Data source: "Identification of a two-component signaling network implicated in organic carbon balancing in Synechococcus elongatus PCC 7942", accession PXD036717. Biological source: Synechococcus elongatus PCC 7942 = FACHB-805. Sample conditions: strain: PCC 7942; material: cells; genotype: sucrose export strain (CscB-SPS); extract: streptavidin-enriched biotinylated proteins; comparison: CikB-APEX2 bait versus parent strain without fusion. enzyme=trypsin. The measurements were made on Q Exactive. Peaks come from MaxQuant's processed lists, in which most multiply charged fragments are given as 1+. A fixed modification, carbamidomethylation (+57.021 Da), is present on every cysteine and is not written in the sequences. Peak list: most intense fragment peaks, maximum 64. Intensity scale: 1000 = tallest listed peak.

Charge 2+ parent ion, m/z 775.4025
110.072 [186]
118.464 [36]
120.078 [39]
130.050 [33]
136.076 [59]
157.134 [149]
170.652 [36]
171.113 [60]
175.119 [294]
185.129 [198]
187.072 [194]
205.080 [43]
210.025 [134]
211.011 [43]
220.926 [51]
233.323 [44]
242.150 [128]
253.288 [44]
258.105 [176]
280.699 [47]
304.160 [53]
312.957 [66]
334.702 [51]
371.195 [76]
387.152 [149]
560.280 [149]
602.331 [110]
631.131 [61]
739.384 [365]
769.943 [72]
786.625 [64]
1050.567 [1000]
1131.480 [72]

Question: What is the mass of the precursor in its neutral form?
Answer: Computed: 1548.790 Da. Method: (m/z − 1.00728) × 2.

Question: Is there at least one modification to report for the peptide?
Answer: Negative.

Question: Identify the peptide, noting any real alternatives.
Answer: IAGEEPTIHNAIER (confidence 99%)

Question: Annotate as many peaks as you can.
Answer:
y(1) +R: 175.119
y(2) +E: 304.160
y(5) +NAI: 602.331
y(6) +H: 739.384
y(9) +PTI: 1050.567
b(2) +IA: 185.129
b(3) +G: 242.150
b(4) +E: 371.195
a(2): 157.134
int. GE: 187.072
int. AGEE: 387.152
imm. H: 110.072

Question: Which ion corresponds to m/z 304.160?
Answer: m/z 304.160 represents y(2), namely the last 2 residues (ER), charge 1+.

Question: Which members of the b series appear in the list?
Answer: b2, b3 and b4.

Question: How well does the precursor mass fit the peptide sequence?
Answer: The calculated m/z comes out at 775.4021, for an error of +0.5 ppm.

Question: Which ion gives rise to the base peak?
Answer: The peak at m/z 1050.567 comes from y(9), that is, the last 9 residues (PTIHNAIER), charge 1+.